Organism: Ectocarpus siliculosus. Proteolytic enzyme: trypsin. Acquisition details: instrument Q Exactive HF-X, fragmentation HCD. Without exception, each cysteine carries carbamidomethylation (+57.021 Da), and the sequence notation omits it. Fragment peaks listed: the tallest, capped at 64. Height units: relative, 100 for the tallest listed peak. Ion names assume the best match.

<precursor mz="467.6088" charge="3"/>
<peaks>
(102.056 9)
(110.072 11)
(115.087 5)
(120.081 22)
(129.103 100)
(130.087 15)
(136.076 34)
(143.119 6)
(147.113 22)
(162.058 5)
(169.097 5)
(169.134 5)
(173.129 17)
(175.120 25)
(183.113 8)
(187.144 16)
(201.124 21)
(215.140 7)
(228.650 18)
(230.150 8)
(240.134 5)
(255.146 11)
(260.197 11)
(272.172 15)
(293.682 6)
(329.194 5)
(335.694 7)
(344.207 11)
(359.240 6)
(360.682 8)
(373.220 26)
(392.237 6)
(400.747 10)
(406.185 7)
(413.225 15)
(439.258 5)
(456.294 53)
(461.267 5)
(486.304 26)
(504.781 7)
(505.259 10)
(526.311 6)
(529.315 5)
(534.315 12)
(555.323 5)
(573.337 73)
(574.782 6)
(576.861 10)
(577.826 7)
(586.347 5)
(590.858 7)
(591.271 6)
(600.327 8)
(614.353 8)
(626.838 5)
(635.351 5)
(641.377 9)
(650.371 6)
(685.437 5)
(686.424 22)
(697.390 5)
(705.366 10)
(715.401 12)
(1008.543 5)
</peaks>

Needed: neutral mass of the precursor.
The calculation (m/z − 1.00728) × 3 returns 1399.805 Da.

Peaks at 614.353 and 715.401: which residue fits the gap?
A gap of 101.048 fits threonine (T), residue mass 101.048.

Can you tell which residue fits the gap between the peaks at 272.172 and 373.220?
The two peaks differ by 101.048; this matches threonine (T), residue mass 101.048.

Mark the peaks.
175.120 y1, 272.172 y2, 373.220 y3, 486.304 y4, 573.337 y5, 686.424 y6, 614.353 b5, 715.401 b6, 255.146 y2-NH3, 555.323 y5-H2O, 240.134 b2-H2O, 697.390 b6-H2O, 230.150 a2, 102.056 imm E

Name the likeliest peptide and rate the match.
KEKDITLSLTPR
Conf.: secure

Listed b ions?
b5 and b6.